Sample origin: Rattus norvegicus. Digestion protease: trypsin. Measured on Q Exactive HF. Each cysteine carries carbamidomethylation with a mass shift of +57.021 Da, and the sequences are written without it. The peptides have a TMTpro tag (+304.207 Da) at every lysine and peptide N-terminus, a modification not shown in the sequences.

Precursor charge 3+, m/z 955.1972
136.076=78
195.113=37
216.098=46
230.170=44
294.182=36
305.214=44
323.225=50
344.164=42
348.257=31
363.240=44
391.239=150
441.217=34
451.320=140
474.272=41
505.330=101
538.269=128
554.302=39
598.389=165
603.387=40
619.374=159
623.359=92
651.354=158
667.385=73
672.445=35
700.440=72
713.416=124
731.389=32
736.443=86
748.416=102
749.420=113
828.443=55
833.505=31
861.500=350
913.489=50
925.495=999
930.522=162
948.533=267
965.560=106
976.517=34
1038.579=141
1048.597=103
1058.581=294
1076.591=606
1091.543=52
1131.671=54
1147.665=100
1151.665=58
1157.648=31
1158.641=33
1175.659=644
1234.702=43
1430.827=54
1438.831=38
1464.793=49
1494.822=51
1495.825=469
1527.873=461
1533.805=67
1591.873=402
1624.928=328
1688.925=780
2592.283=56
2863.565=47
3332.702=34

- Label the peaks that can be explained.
  451.320 [y1], 598.389 [y2], 713.416 [y3], 828.443 [y4], 925.495 [y5], 1038.579 [y6], 1151.665 [y7], 1494.822 [y10], 1591.873 [y11], 1688.925 [y12], 1058.581 [y16^2+], 505.330 [b2], 619.374 [b3], 748.416 [b4], 861.500 [b5], 948.533 [b6], 1076.591 [b7], 1175.659 [b8], 1234.702 [y8-CH4SO], 1430.827 [y10-CH4SO], 1527.873 [y11-CH4SO], 1624.928 [y12-CH4SO], 731.389 [b4-NH3], 930.522 [b6-H2O], 1157.648 [b8-H2O], 1158.641 [b8-NH3], 833.505 [a5], 1048.597 [a7], 1147.665 [a8], 2863.565 [parent], 195.113 [internal PP], 216.098 [internal SQ], 294.182 [internal VPP], 344.164 [internal PVM(ox)], 441.217 [internal PPVM(ox)], 538.269 [internal PPPVM(ox)], 554.302 [internal PPVM(ox)L], 651.354 [internal PPPVM(ox)L], 667.385 [internal PPVM(ox)LL], 305.214 [tag ion]

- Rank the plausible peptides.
  SINELSQVPPPVM(ox)LLPDDFK (0.85); or SINELSQVPPP(ox)VMLLPDDFK (0.10)
Too few site-determining ions to place the modification firmly.